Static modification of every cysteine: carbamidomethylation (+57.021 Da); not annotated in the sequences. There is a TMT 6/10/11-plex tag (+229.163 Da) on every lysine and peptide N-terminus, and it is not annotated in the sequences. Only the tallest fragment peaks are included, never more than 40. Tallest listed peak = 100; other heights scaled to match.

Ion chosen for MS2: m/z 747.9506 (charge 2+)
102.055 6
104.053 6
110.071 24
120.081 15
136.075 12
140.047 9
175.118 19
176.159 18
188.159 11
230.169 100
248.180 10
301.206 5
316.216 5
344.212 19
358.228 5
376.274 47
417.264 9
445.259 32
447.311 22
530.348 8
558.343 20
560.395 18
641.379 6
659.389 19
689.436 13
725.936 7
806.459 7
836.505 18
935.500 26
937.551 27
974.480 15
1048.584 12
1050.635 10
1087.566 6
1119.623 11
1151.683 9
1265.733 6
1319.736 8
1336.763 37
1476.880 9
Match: NTITFELAK, probability 99%
Molecular formula: C63[13C]8H117N13[15N]2O19
Calculated mass: 1493.8859 Da
Intensity explained: 69%
Backbone bonds with an ion: 8 of 8
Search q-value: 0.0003
Protein's organism: Nematostella vectensis
Peak assignments:
102.055 6 immonium E
104.053 6 ?
110.071 24 ?
120.081 15 immonium F
136.075 12 ?
140.047 9 ?
175.118 19 ?
176.159 18 ?
188.159 11 ?
230.169 100 cleaved tag
248.180 10 ?
301.206 5 ?
316.216 5 a1+
344.212 19 b1+
358.228 5 ?
376.274 47 y1+
417.264 9 a2+
445.259 32 b2+
447.311 22 y2+
530.348 8 a3+
558.343 20 b3+
560.395 18 y3+
641.379 6 b4-H2O+
659.389 19 b4+
689.436 13 y4+
725.936 7 ?
806.459 7 b5+
836.505 18 y5+
935.500 26 b6+
937.551 27 y6+
974.480 15 ?
1048.584 12 b7+
1050.635 10 y7+
1087.566 6 ?
1119.623 11 b8+
1151.683 9 y8+
1265.733 6 ?
1319.736 8 ?
1336.763 37 ?
1476.880 9 ?

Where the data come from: Organism(s): Nematostella vectensis. Experimental condition: material: decellularized mesoglea (extracellular matrix). Proteins were proteolysed with trypsin. Instrument for these spectra: Q Exactive.